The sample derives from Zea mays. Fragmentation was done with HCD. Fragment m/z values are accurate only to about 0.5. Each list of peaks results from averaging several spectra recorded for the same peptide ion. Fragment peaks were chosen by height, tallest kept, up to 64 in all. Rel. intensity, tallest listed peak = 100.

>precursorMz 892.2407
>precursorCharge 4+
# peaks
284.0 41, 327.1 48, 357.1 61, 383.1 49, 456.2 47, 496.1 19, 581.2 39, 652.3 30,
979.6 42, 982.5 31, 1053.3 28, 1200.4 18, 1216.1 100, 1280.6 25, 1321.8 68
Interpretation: LTGLAPADAILVASSILHMLNLANLAEEVQ[Deamidated]IAHR
Confidence: 70%
Lower-ranked matches: LTGLAPADAILVASSILHMLNLAN[Deamidated]LAEEVQIAHR 15%; LTGLAPADAILVASSILHMLN[Deamidated]LANLAEEVQIAHR 5%
The fragments leave the site open.
Source protein: Phosphoenolpyruvate carboxylase 1 (PEP1, P04711); Protein positions: 87-120
Labelled peaks, assuming the first:
mz,ion
383.1,y3
456.2,b5
496.1,y4
982.5,y8
1053.3,y9
1200.4,b24^2+
1216.1,y22^2+
1280.6,y11
1321.8,y24^2+